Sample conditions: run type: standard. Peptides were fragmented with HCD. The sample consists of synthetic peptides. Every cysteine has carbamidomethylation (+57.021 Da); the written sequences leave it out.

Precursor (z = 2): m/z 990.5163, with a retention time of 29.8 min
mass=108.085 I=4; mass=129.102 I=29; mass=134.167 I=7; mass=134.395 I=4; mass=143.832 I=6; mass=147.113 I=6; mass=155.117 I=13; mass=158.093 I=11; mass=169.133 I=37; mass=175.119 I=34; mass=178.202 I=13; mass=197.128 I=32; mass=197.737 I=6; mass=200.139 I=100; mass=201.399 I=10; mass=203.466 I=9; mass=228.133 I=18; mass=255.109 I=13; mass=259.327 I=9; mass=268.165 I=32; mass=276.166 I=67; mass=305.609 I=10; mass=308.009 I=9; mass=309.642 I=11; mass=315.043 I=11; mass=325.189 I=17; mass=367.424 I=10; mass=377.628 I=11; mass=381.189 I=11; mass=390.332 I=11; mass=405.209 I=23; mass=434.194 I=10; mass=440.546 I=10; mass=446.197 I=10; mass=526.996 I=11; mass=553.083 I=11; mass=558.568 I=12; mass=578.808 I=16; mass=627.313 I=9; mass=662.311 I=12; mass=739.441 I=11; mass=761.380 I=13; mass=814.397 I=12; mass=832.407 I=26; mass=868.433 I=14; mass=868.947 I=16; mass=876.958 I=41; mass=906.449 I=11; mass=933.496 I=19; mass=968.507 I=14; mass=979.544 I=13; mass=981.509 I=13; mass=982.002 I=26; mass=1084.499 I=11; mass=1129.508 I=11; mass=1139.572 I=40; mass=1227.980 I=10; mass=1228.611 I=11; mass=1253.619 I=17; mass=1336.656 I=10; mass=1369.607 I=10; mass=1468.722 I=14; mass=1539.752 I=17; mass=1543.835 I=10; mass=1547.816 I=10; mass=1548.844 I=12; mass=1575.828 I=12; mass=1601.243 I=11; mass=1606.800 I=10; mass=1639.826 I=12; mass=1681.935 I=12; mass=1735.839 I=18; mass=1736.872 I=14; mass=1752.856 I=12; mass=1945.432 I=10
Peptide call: NIPVATNNPARAVQEETR, 0.99
Modifications: none; Theoretical neutral mass: 1979.0185 Da; Matched intensity: 52%; Bond coverage: 9 of 17; Observed mass: 1979.018 Da; Residues the ladder does not order: V4-N8, P9-A12, Q14-E15
Peak identities: y1 at 175.12, y2 at 276.17, y3 at 405.21, y5 at 662.31, y6 at 761.38, y10++ at 578.81, y16++ at 876.96, y17++ at 933.50, b2 at 228.13, b3 at 325.19, b15 at 1575.83, y1-NH3 at 158.09, y10-NH3 at 1139.57, y11-NH3 at 1253.62, y11-NH3++ at 627.31, y13-NH3 at 1468.72, y14-NH3 at 1539.75, y16-NH3++ at 868.43, a2 at 200.14, precursor-H2O++ at 981.51, precursor-NH3++ at 982.00, internal-PV-CO at 169.13, internal-PV at 197.13, internal-PVA at 268.17